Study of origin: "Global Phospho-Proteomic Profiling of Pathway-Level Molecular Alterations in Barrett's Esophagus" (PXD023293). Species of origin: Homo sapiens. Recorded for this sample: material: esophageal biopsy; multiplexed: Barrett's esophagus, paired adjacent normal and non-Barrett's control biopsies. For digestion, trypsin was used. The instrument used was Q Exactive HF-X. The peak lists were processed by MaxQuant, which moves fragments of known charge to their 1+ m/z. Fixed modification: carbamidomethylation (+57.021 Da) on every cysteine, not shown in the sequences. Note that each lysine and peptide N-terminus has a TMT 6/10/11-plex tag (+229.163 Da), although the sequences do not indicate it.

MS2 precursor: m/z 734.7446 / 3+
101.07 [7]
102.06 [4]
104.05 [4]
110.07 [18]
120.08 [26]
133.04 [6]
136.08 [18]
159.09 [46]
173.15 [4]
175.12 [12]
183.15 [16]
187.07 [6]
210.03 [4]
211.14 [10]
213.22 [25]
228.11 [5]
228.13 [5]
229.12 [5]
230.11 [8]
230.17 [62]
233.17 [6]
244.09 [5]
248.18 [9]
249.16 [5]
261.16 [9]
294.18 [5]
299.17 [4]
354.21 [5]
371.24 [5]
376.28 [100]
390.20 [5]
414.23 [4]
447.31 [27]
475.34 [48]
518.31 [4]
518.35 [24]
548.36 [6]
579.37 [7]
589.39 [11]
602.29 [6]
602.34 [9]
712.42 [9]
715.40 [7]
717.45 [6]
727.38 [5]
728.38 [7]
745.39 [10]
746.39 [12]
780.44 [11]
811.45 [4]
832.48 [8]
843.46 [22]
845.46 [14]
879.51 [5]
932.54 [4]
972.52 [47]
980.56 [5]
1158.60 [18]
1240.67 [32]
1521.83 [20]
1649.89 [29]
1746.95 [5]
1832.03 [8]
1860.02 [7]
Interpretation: LDEGTVQWIVDQAAAK
Confidence: 99%
Monoisotopic mass: 2201.2098 Da
Error: +1.0 ppm
Explained intensity: 42%
Cleavages seen: 9 of 15
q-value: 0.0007
Protein match: Myotubularin-related protein 5 (SBF1, O95248)
Protein positions: 509-524
Protein's organism: Homo sapiens
Fragment matches:
101.07 [7] (Q immonium)
102.06 [4] (E immonium)
104.05 [4] (?)
110.07 [18] (?)
120.08 [26] (?)
133.04 [6] (?)
136.08 [18] (?)
159.09 [46] (W immonium)
173.15 [4] (?)
175.12 [12] (?)
183.15 [16] (?)
187.07 [6] (?)
210.03 [4] (?)
211.14 [10] (?)
213.22 [25] (?)
228.11 [5] (?)
228.13 [5] (?)
229.12 [5] (?)
230.11 [8] (?)
230.17 [62] (intact tag)
233.17 [6] (?)
244.09 [5] (?)
248.18 [9] (?)
249.16 [5] (?)
261.16 [9] (?)
294.18 [5] (?)
299.17 [4] (?)
354.21 [5] (?)
371.24 [5] (?)
376.28 [100] (y1)
390.20 [5] (?)
414.23 [4] (?)
447.31 [27] (y2)
475.34 [48] (?)
518.31 [4] (?)
518.35 [24] (y3)
548.36 [6] (?)
579.37 [7] (?)
589.39 [11] (y4)
602.29 [6] (?)
602.34 [9] (?)
712.42 [9] (?)
715.40 [7] (?)
717.45 [6] (y5)
727.38 [5] (b5-H2O)
728.38 [7] (?)
745.39 [10] (b5)
746.39 [12] (?)
780.44 [11] (?)
811.45 [4] (?)
832.48 [8] (y6)
843.46 [22] (?)
845.46 [14] (?)
879.51 [5] (?)
932.54 [4] (?)
972.52 [47] (b7)
980.56 [5] (?)
1158.60 [18] (b8)
1240.67 [32] (?)
1521.83 [20] (?)
1649.89 [29] (?)
1746.95 [5] (?)
1832.03 [8] (?)
1860.02 [7] (?)